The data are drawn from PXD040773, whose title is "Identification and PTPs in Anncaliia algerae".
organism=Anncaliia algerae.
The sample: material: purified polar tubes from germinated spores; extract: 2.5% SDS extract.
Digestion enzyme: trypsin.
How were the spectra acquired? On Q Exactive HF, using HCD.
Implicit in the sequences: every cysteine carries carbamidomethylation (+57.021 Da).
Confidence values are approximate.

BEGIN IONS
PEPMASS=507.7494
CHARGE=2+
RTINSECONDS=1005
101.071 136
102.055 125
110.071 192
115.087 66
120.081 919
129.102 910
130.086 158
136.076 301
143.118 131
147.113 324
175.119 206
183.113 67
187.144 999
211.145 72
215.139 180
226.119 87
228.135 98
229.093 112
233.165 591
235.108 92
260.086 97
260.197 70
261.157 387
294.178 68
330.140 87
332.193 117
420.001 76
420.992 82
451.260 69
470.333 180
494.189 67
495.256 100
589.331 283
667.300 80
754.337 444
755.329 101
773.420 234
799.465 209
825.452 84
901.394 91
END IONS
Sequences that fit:
1. LFSGDYANK, very high, 99%
Matched intensity: 53%
Bond coverage: 7 of 8
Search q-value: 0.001
Protein match: Uncharacterized protein (H312_00892, A0A059F3Z8)
Location: 645-653
Organism: Anncaliia algerae
Order taken from the database: G4-D5
Interpreted peaks: 120.08 immonium F, 129.10 y1-H2O, 130.09 y1-NH3, 136.08 immonium Y, 147.11 y1, 233.17 a2, 235.11 int. FS, 260.09 int. SGD, 261.16 b2, 332.19 y3, 495.26 y4, 667.30 y6, 754.34 b7, 901.39 y8